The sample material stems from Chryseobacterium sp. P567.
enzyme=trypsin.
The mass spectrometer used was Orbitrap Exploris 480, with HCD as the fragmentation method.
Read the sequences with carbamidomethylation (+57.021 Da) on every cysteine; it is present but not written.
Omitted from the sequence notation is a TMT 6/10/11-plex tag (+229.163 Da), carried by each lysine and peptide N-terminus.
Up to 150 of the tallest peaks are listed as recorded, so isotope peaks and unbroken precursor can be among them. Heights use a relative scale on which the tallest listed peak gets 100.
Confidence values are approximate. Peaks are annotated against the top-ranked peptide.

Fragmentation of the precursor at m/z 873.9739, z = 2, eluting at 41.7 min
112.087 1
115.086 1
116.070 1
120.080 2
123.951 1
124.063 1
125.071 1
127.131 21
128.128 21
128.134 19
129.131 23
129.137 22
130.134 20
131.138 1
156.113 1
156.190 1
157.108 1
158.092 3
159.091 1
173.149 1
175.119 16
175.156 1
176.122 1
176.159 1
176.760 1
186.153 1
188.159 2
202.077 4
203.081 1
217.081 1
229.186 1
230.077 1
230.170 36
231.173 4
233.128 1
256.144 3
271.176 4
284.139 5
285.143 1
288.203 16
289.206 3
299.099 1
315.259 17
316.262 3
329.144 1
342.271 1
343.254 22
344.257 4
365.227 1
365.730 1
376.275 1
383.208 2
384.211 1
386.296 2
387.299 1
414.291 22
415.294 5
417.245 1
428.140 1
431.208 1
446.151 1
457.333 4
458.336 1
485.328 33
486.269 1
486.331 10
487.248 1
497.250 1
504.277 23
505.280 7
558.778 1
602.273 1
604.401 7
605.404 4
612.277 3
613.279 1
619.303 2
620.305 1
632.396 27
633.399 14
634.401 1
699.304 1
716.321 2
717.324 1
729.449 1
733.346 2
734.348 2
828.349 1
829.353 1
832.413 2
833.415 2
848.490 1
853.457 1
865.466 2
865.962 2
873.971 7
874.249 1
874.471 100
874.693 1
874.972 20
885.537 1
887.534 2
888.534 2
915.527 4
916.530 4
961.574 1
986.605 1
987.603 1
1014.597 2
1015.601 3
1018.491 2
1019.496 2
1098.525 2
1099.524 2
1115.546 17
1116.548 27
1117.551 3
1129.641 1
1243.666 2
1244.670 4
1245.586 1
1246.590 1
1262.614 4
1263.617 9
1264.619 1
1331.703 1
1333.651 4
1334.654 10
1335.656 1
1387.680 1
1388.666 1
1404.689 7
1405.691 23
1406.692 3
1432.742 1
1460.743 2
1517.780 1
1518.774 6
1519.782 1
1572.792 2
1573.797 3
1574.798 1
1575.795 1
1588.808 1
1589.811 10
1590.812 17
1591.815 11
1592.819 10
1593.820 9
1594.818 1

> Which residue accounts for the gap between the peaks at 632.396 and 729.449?
Gap: 97.053 | Match: proline (P) | Residue mass: 97.053

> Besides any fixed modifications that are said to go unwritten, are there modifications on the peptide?
No, nothing to report.

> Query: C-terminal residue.
R, that is, arginine.

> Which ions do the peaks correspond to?
175.119 (y_1 +R), 288.203 (y_2 +L), 417.245 (y_3 +E), 504.277 (y_4 +S), 619.303 (y_5 +D), 733.346 (y_6 +N), 832.413 (y_7 +V), 1018.491 (y_8 +W), 1115.546 (y_9 +P), 1262.614 (y_10 +F), 1333.651 (y_11 +A), 1404.689 (y_12 +A), 343.254 (b_1 +I), 414.291 (b_2 +A), 485.328 (b_3 +A), 632.396 (b_4 +F), 729.449 (b_5 +P), 915.527 (b_6 +W), 1014.597 (b_7 +V), 1243.666 (b_9 +ND), 157.108 (y_1-H2O), 158.092 (y_1-NH3), 271.176 (y_2-NH3), 486.269 (y_4-H2O), 487.248 (y_4-NH3), 602.273 (y_5-NH3), 716.321 (y_6-NH3), 1098.525 (y_9-NH3), 1245.586 (y_10-NH3), 315.259 (a_1), 386.296 (a_2), 457.333 (a_3), 604.401 (a_4), 887.534 (a_6), 986.605 (a_7), 865.466 (prec-NH3(2+)), 873.971 (prec(2+)), 217.081 (internal-SE), 230.077 (internal-ND), 256.144 (internal-PW-CO), 284.139 (internal-PW), 329.144 (internal-VND), 383.208 (internal-PWV), 431.208 (internal-FPW), 446.151 (internal-NDSE), 497.250 (internal-PWVN), 612.277 (internal-PWVND), 699.304 (internal-PWVNDS), 112.087 (imm(R-NH3)), 120.080 (imm(F)), 159.091 (imm(W)), 230.170 (cleaved tag), 127.131 (reporter ion), 128.128 (reporter ion), 128.134 (reporter ion), 129.131 (reporter ion), 129.137 (reporter ion), 130.134 (reporter ion), 131.138 (reporter ion), 176.122 (y_1 M+1), 231.173 (cleaved tag M+1), 285.143 (internal-PW M+1), 289.206 (y_2 M+1), 316.262 (a_1 M+1), 344.257 (b_1 M+1), 384.211 (internal-PWV M+1), 387.299 (a_2 M+1), 415.294 (b_2 M+1), 458.336 (a_3 M+1), 486.331 (b_3 M+1), 505.280 (y_4 M+1), 605.404 (a_4 M+1), 613.279 (internal-PWVND M+1), 620.305 (y_5 M+1), 633.399 (b_4 M+1), 634.401 (b_4 M+2), 717.324 (y_6-NH3 M+1), 734.348 (y_6 M+1), 833.415 (y_7 M+1), 865.962 (prec-NH3(2+) M+1), 888.534 (a_6 M+1), 916.530 (b_6 M+1), 987.603 (a_7 M+1), 1019.496 (y_8 M+1), 1099.524 (y_9-NH3 M+1), 1246.590 (y_10-NH3 M+1)

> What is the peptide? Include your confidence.
IAAFPWVNDSELR
Reliability: very high

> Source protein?
TlpA family protein disulfide reductase (EG352_18135, A0A3G5YVC0, Chryseobacterium indologenes), residues 374 to 386; number of other genes with the same peptide: 1.

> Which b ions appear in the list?
b1, b2, b3, b4, b5, b6, b7 and b9.